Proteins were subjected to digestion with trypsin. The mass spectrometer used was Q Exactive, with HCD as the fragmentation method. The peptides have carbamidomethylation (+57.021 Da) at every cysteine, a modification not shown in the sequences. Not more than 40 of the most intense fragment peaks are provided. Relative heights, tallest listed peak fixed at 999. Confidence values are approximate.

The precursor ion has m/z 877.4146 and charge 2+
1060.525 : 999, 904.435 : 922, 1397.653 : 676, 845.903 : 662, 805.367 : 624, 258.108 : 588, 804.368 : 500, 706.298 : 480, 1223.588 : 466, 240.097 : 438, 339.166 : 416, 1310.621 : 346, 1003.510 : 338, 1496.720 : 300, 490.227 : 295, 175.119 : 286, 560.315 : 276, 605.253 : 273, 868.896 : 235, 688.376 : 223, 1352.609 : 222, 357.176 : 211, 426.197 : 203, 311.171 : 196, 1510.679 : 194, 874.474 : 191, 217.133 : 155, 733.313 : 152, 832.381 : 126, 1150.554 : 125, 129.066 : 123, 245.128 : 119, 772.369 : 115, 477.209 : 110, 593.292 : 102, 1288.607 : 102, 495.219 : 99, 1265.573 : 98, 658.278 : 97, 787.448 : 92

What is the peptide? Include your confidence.
- EQVSSYGVVVTDAEDR	very strong

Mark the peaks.
175.119 (y1) | 240.097 (b2-H2O) | 258.108 (b2) | 339.166 (b3-H2O) | 357.176 (b3) | 426.197 (b4-H2O) | 490.227 (y4) | 605.253 (y5) | 706.298 (y6) | 733.313 (b7-H2O) | 805.367 (y7) | 832.381 (b8-H2O) | 868.896 (prec-NH3(2+)) | 904.435 (y8) | 1003.510 (y9) | 1060.525 (y10) | 1223.588 (y11) | 1310.621 (y12) | 1397.653 (y13) | 1496.720 (y14)
Probable co-eluting peptide: FPSASDM[+15.9949]ESVQGSIQR, 2+, precursor 877.90. Ions: 245.128 (b2) | 560.315 (y5) | 688.376 (y6) | 874.474 (y8) | 1150.554 (y10) | 1265.573 (y11) | 1352.609 (y12) | 1510.679 (y14)